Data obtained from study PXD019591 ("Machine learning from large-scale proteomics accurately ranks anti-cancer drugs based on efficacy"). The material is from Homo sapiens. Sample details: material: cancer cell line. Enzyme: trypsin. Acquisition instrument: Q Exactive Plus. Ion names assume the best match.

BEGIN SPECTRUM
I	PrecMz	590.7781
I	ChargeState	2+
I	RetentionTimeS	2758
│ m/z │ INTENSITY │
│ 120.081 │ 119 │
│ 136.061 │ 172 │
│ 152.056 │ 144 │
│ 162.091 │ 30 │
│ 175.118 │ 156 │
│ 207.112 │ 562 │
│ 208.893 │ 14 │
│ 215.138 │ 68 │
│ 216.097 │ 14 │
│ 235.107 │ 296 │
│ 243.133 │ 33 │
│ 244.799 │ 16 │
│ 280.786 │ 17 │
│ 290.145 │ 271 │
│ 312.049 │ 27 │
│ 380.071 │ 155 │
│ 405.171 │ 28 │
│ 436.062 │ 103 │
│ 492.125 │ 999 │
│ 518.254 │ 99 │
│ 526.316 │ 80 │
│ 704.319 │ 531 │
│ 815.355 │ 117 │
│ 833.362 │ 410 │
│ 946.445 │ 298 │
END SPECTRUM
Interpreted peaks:
Imm-F 120.081
y1 175.118
a2 207.112
int. IE-CO 215.138
b2 235.107
int. IE 243.133
y2 290.145
y3 405.171
y4 518.254
y6 704.319
y7-H2O 815.355
y7 833.362
y8 946.445
Candidate sequences: {"SFIEGELDDR": 0.99}
Mass error: +0.7 ppm
Explained intensity: 63%
Taxon: Homo sapiens
Precursor neutral mass: 1179.542 Da
Termini: one end was not made by the enzyme
Residues whose order the peaks leave open: S1-F2, G5-E6